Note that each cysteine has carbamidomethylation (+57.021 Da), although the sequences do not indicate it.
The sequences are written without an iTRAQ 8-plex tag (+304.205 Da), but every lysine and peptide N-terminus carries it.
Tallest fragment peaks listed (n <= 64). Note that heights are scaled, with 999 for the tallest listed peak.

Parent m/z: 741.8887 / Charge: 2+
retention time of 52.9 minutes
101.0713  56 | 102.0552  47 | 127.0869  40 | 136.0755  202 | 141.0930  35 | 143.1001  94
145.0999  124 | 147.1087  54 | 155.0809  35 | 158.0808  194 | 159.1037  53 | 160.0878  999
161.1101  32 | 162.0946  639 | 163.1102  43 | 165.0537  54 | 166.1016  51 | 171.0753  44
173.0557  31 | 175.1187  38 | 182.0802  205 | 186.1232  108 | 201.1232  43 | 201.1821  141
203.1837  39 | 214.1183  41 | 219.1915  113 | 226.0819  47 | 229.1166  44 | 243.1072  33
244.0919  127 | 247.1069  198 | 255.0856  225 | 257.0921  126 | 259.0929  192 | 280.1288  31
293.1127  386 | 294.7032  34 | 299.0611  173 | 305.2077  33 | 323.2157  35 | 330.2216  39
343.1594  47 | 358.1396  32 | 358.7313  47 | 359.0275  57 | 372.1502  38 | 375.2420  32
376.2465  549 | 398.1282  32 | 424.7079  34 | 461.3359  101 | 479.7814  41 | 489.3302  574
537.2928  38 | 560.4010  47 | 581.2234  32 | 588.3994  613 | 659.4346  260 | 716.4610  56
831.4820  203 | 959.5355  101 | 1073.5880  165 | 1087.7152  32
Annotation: 182.0802 [y1 +Y]; 376.2465 [b1 +A]; 489.3302 [b2 +I]; 588.3994 [b3 +V]; 659.4346 [b4 +A]; 716.4610 [b5 +G]; 831.4820 [b6 +D]; 959.5355 [b7 +Q]; 1073.5880 [b8 +N]; 293.1127 [y2-H2O]; 461.3359 [a2]; 560.4010 [a3]; 173.0557 [int GD]; 186.1232 [int NV-CO]; 201.1232 [int VE-CO]; 214.1183 [int NV]; 229.1166 [int VE]; 243.1072 [int QN]; 244.0919 [int DQ]; 343.1594 [int NVE]; 372.1502 [int AGDQ]; 101.0713 [Imm-Q]; 102.0552 [Imm-E]; 136.0755 [Imm-Y]; 305.2077 [cleaved tag]
Best match: AIVAGDQNVEY
ID confidence: 99%
Matched intensity: 49%
Bonds covered: 9 of 10
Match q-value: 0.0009
Observed mass: 1481.763 Da
Specificity: one end was not made by the enzyme
Order taken from the database: V9-E10

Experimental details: In terms of species, the sample is from Homo sapiens. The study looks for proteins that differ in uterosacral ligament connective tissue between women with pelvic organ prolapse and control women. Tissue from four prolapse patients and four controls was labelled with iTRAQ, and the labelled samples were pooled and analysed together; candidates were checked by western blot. The sample was digested using trypsin. Acquired on Q Exactive.